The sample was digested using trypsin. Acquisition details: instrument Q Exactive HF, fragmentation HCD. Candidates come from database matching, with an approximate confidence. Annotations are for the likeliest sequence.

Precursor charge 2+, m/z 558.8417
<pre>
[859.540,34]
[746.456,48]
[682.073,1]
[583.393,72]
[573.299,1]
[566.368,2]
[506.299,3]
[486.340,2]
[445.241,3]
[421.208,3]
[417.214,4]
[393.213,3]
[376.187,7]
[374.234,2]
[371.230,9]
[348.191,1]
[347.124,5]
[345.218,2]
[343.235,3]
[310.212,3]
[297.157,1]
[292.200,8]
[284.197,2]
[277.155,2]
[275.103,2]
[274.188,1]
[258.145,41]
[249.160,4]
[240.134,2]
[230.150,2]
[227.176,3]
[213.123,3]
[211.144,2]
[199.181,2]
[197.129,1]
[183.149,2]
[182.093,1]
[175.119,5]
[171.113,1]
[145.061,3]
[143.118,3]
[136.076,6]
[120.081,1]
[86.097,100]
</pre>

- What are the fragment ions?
  86.097 imm(L/I)
583.393 y5
746.456 y6
258.145 b3
859.540 y7
371.230 b4
292.200 y5^2
136.076 imm(Y)
175.119 y1
249.160 int LY-CO
227.176 int IL
145.061 b2
343.235 a4
143.118 int GI-CO
310.212 int PVI
199.181 int IL-CO
230.150 a3
277.155 int LY
566.368 y5-NH3
240.134 b3-H2O
284.197 int GIL
486.340 y4
171.113 int GI
274.188 y2
197.129 int PV

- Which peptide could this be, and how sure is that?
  {"SGILYPVIVR": 0.99}

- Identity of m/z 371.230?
  The ion b4 accounts for m/z 371.230: the first 4 residues (SGIL), charge 1+.

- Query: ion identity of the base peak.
  What appears at m/z 86.097 is imm(L/I), namely the immonium ion of leucine or isoleucine.

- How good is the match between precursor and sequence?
  With a calculated m/z of 558.8424, the error comes to -1.3 ppm.

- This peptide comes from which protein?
  Photosystem I reaction center subunit IV (psaE, P12975), residues 31 to 40.